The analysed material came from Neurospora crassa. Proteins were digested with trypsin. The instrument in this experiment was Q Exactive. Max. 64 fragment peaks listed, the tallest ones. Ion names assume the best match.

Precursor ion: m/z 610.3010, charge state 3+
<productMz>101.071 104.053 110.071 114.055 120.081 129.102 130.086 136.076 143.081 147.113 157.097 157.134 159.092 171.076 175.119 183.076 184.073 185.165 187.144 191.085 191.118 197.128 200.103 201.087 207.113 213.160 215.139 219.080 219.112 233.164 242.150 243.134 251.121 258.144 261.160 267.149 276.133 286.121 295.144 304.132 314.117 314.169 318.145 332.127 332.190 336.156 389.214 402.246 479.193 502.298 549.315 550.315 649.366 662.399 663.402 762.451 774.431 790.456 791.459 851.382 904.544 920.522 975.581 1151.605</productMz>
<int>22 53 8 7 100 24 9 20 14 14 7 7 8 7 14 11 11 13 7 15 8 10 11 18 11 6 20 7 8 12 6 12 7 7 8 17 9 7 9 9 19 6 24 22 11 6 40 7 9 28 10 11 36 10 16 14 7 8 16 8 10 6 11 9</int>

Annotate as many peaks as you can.
y1 +K	147.113
y3 +GQ	332.190
y4 +G	389.214
y5 +L	502.298
y6 +F	649.366
y7 +L	762.451
y9 +GT	920.522
y12 +SGS	1151.605
b1 +[+42.0106]-A	114.055
b2 +S	201.087
b3 +M	332.127
b4 +F	479.193
y1-H2O	129.102
y1-NH3	130.086
y2-NH3	258.144
b2-H2O	183.076
b3-H2O	314.117
a3	304.132
internal TL-CO	187.144
internal SM-CO	191.085
internal FA-CO	191.118
internal TL-H2O	197.128
internal AQ	200.103
internal TL	215.139
internal SM	219.080
internal FA	219.112
internal LF-CO	233.164
internal LF	261.160
Imm-Q	101.071
Imm-M	104.053
Imm-F	120.081

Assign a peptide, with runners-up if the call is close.
[+42.0106]-ASMFAQSGSGTLFLGGQK (confidence 0.99)